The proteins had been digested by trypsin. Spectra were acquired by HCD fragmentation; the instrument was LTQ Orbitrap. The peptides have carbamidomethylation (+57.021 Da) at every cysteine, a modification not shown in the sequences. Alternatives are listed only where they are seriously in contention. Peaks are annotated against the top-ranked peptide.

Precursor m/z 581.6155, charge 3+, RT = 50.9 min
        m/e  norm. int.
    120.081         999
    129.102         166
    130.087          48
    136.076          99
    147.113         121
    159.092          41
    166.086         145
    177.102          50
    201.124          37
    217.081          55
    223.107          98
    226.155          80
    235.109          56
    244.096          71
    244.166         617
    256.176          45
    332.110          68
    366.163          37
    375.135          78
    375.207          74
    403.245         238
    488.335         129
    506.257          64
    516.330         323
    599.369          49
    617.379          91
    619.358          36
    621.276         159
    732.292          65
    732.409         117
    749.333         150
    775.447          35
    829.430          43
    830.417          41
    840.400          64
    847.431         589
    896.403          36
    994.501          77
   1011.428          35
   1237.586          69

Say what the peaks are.
y1 +K 147.113 | y2 +P 244.166 | y3 +M 375.207 | y5 +DM 621.276 | y6 +Q 749.333 | y7 +F 896.403 | y8 +D 1011.428 | b2 +RV 256.176 | b3 +F 403.245 | b4 +I 516.330 | b5 +T 617.379 | b6 +D 732.409 | b7 +D 847.431 | b8 +F 994.501 | b10 +QD 1237.586 | y1-18 129.102 | y1-17 130.087 | y2-18 226.155 | y6-18^2 366.163 | b2-17^2 120.081 | b5-18 599.369 | a4 488.335 | int TD 217.081 | int TDD 332.110 | int QDM 375.135

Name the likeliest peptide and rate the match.
RVFITDDFQDMMPK (99%)

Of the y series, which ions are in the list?
y1, y2, y3, y5, y6, y7 and y8.

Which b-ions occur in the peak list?
b2, b3, b4, b5, b6, b7, b8 and b10.

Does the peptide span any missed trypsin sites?
The enzyme failed to cut after R1, giving a count of 1.

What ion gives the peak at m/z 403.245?
Peak at m/z 403.245, assigned b3: the first 3 residues (RVF), charge 1+.